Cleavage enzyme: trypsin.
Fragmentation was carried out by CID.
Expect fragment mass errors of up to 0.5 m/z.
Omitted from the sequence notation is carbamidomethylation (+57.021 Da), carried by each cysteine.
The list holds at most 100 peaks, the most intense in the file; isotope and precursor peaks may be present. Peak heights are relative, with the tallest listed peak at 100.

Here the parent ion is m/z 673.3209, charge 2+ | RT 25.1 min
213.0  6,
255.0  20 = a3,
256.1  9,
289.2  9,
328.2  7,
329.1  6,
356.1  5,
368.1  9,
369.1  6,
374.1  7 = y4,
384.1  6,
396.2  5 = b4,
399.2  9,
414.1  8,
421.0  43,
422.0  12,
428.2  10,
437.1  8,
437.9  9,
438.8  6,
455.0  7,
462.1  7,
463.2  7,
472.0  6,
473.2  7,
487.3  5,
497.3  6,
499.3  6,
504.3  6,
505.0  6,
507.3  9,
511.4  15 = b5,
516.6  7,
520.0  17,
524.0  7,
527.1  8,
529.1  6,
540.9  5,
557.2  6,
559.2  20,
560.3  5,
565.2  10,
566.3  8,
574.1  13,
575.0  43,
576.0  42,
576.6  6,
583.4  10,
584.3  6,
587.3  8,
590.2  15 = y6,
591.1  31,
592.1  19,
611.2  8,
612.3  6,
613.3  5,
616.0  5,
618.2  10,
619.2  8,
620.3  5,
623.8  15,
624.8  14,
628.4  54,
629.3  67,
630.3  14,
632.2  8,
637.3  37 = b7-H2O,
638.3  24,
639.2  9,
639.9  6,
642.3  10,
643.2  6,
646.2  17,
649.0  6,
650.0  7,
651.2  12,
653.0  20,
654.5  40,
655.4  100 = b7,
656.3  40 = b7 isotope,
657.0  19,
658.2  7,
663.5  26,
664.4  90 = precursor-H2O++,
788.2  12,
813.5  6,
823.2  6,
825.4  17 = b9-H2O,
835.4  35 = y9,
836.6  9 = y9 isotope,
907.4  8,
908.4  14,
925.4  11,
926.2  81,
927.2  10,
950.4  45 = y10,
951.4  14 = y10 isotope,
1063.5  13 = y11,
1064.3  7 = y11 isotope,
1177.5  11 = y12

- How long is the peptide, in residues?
  Residues: 14.

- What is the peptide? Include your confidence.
  APNLDGSTSEGAAR
Est. probability: 99%